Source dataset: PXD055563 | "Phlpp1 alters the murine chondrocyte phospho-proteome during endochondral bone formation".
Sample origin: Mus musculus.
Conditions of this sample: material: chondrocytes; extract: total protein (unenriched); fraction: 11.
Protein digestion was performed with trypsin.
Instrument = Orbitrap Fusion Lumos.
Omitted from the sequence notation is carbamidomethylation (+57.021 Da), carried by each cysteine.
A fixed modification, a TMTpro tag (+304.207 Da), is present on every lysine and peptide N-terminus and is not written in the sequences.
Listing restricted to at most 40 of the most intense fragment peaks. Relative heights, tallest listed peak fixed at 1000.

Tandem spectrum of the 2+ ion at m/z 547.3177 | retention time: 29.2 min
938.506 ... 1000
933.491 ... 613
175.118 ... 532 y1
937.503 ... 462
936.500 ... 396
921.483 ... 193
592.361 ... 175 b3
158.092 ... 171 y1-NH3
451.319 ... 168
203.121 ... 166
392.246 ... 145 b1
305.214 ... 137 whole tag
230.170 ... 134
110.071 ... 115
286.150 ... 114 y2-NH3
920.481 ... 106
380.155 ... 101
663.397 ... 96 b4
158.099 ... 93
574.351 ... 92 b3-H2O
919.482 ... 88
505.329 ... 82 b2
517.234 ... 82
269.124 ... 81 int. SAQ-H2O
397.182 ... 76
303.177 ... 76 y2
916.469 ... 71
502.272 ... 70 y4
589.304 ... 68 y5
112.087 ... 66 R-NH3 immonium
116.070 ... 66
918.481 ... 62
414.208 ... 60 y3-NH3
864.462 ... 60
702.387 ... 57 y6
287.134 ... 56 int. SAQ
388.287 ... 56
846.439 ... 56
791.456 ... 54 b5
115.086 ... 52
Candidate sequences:
1. SISAQQR - 99%
Modifications: only the fixed ones
Monoisotopic mass: 1092.6212 Da
Mass error: -0.3 ppm
Matched intensity: 34%
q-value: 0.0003
Source protein: Rho guanine nucleotide exchange factor 40 (Arhgef40, Q3UPH7)
Protein's organism: Mus musculus